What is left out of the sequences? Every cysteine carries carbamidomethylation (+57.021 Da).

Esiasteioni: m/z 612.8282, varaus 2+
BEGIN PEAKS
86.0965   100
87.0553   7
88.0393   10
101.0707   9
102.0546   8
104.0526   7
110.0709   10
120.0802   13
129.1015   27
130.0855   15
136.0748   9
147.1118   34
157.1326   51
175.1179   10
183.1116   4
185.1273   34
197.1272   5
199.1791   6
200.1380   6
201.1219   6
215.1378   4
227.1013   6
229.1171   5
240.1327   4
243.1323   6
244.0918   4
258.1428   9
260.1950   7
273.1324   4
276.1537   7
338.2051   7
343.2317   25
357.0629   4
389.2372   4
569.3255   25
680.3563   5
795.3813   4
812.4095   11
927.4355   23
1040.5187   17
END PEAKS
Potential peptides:
1. ALLDNEPEPVK, confident, 99%
Calculated mass: 1223.6398 Da
Bond coverage: 6 of 10
Protein's organism: Sparus aurata
Order not shown by the fragments: A1-L2, N5-E6, P7-E8, P9-V10
Fragment ions: 147.1118 y1, 343.2317 y3, 569.3255 y5, 812.4095 y7, 927.4355 y8, 1040.5187 y9, 185.1273 b2, 129.1015 y1-H2O, 130.0855 y1-NH3, 680.3563 y6-H2O, 795.3813 y7-NH3, 157.1326 a2, 197.1272 int PV, 201.1219 int LD-CO, 227.1013 int EP, 229.1171 int LD, 244.0918 int NE, 86.0965 Imm-L/I, 87.0553 Imm-N, 88.0393 Imm-D, 102.0546 Imm-E

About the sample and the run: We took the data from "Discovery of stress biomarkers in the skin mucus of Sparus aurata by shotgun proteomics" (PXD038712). Species sampled: Sparus aurata. Recorded for this sample: material: skin mucus; treatment: hypoxia. Proteolytic enzyme: trypsin. Which instrument? Q Exactive.